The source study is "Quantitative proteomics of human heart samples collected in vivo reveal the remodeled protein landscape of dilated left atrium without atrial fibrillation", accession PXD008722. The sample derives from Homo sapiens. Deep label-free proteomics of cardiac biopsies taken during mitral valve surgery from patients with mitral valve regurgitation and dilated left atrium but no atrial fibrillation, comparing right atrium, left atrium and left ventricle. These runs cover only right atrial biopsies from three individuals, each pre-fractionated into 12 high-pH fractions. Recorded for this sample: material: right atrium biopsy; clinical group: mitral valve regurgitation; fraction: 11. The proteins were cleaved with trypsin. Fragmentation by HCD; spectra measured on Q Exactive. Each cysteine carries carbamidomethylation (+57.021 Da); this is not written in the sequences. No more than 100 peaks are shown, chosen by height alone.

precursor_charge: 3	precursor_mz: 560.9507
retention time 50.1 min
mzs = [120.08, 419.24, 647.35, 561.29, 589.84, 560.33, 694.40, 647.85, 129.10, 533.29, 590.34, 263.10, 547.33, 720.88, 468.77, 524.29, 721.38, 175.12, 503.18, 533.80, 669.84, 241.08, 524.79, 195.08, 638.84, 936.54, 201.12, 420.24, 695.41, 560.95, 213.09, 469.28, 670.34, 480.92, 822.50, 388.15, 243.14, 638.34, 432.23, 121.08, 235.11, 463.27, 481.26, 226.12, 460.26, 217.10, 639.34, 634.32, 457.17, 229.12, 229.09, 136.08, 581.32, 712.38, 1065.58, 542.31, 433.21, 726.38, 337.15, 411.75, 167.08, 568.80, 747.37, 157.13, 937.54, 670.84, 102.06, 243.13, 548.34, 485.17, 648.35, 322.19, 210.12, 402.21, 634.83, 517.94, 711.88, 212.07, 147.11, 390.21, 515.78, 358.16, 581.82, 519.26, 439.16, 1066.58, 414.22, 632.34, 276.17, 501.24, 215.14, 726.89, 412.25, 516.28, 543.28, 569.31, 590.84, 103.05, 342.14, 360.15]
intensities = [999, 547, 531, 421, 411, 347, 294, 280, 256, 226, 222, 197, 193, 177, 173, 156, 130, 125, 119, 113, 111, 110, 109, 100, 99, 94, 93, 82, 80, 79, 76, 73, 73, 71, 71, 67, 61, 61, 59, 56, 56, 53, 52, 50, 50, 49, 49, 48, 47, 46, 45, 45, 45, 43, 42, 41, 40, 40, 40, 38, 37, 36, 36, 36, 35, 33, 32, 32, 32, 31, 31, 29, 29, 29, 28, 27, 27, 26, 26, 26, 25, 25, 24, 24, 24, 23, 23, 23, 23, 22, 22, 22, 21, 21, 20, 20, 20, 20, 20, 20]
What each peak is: 120.08 immonium F; 419.24 y3; 647.35 y10++; 589.84 y9++; 694.40 y5; 647.85 y10++ isotope; 533.29 y8++; 590.34 y9++ isotope; 263.10 int. FD; 547.33 y4; 720.88 y11++; 468.77 y7++; 524.29 y8-H2O++; 721.38 y11++ isotope; 175.12 y1; 503.18 b4; 533.80 y8++ isotope; 241.08 b2; 524.79 y8-H2O++ isotope; 638.84 y10-NH3++; 936.54 y7; 201.12 int. DL-CO; 420.24 y3 isotope; 695.41 y5 isotope; 560.95 prec+++; 213.09 a2; 469.28 y7++ isotope; 480.92 y11+++; 822.50 y6; 388.15 b3; 243.14 int. NK; 638.34 y10-H2O++; 121.08 immonium F isotope; 235.11 int. FD-CO; 481.26 y11+++ isotope; 460.26 y7-NH3++; 639.34 y10-NH3++ isotope; 229.12 int. DL; 581.32 y9-NH3++; 712.38 y11-NH3++; 1065.58 y8; 411.75 y6++; 937.54 y7 isotope; 102.06 immonium E; 243.13 int. LE; 548.34 y4 isotope; 485.17 b4-H2O; 648.35 y10++ 2nd isotope; 322.19 y2; 210.12 y3++; 402.21 y3-NH3; 711.88 y11-H2O++; 390.21 int. NKF; 358.16 int. DLE; 581.82 y9-NH3++ isotope; 519.26 int. ENKF; 1066.58 y8 isotope; 276.17 int. KF; 215.14 int. LE-CO; 412.25 y6++ isotope; 590.84 y9++ 2nd isotope; 360.15 a3
Peptide: (pyro)-QEFDLENKFKPFR (0.99)
Modifications: cyclisation to pyroglutamate on the N-terminus; Chemical formula: C79H113N19O22; Calculated mass: 1679.8308 Da; Error: -0.3 ppm; Bond coverage: 11 of 12; Protein match: Phosphoglucomutase-like protein 5 (PGM5, Q15124); Location: 178-190; Measured neutral mass: 1679.830 Da; Residues the ladder does not order: Q1-E2